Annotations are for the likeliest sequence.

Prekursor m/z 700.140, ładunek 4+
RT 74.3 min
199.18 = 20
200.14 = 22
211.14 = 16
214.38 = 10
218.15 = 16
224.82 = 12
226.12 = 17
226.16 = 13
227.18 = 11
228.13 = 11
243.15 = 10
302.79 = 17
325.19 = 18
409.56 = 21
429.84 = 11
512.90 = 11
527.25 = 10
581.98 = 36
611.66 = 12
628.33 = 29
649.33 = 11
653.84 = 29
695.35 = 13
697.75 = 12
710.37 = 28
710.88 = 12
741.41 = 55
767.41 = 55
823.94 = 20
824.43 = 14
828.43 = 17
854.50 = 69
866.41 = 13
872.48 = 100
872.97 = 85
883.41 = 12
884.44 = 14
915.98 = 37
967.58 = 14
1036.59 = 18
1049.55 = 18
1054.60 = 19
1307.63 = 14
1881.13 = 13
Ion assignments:
199.18	a2
200.14	y2-H2O
211.14	int(PL)
218.15	y2
227.18	b2
228.13	int(LN)
325.19	int(PLN)
581.98	y16+++
653.84	y12++
710.37	y13++
741.41	b7
767.41	y14++
823.94	y15++
854.50	b8
872.48	y16++
915.98	y17++
967.58	b9
1036.59	b10-H2O
1049.55	y10
1054.60	b10
Candidate peptides: {"IIAKGEELLSPLNLEQAAYARDALAK": 0.90}
Mods: none
Intensity explained: 60%
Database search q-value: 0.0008
Organism: Mus musculus

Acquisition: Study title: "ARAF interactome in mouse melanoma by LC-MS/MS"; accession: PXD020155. Sample from Mus musculus. Conditions of this sample: strain: NRAS-mutated mouse melanoma cells; material: cultured melanoma cells; medium: HAM F-12 with 10% fetal bovine serum; extract: anti-ARAF immunoprecipitation, on-bead tryptic digest. For digestion, trypsin was used. Mass spectrometer Q Exactive HF-X, fragmentation HCD.